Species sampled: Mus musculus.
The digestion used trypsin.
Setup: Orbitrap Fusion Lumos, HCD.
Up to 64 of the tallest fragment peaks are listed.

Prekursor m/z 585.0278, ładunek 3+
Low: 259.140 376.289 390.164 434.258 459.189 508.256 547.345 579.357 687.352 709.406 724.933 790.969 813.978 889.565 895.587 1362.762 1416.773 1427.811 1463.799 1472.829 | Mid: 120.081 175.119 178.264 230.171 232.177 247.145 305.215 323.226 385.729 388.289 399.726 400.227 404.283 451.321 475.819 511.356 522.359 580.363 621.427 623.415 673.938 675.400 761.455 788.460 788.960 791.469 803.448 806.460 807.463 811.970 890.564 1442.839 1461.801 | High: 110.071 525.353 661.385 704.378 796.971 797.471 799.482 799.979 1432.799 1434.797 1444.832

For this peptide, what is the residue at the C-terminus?
Arginine [R].

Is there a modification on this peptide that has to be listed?
Yes; a TMTpro tag on the N-terminus and a TMTpro tag on K3.

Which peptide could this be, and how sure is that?
  [TMTpro]-VNK[TMTpro]VPVTMTR (confidence 99%)

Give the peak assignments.
y(1)	175.12
y(4)	508.26
y(6)	704.38
y(7)	803.45
y(9)^2+	675.40
b(1)	404.28
b(3)^2+	475.82
b(4)^2+	525.35
b(6)^2+	623.42
b(7)^2+	673.94
y(2)-NH3	259.14
y(6)-NH3	687.35
a(1)	376.29
parent-NH3^3+	579.36
whole tag	305.22

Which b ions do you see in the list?
b1, b3, b4, b6 and b7.